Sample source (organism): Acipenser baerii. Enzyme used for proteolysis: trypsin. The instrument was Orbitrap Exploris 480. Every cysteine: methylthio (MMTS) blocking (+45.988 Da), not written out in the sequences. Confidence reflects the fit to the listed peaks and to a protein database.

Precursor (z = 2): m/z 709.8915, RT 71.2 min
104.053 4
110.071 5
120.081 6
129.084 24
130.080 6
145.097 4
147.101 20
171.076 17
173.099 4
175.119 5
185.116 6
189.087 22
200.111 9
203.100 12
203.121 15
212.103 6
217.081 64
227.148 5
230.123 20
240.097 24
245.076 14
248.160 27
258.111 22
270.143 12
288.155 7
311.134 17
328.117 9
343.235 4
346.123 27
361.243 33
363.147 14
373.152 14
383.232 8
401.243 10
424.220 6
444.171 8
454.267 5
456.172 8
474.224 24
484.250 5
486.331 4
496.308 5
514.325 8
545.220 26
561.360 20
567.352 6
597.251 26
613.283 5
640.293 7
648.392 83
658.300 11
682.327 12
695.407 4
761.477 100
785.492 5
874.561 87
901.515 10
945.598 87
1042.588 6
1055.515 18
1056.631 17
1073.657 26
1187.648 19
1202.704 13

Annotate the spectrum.
y2 +TK at 248.16, y3 +L at 361.24, y5 +SI at 561.36, y6 +S at 648.39, y7 +L at 761.48, y8 +L at 874.56, y9 +A at 945.60, y10 +Q at 1073.66, y11 +E at 1202.70, b2 +TD at 217.08, b3 +E at 346.12, b5 +QA at 545.22, b6 +L at 658.30, y3-H2O at 343.24, y10-NH3 at 1056.63, b3-H2O at 328.12, b4-H2O at 456.17, b6-H2O at 640.29, a2 at 189.09, int(DE) at 245.08, int(LSS-H2O) at 270.14, int(LSS) at 288.16, int(LLSS) at 401.24, int(DEQA) at 444.17

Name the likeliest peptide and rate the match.
TDEQALLSSILTK
Confidence: very high, 99%

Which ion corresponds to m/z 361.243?
You are looking at y3 at m/z 361.243, which corresponds to the last 3 residues (LTK), charge 1+.

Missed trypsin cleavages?
Missed cleavages: none.

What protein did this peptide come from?
Ragulator complex protein LAMTOR1 (LAMTOR1, A0AAD8CGR5, Acipenser oxyrinchus), residues 49 to 61.

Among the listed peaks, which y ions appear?
y2, y3, y5, y6, y7, y8, y9, y10 and y11.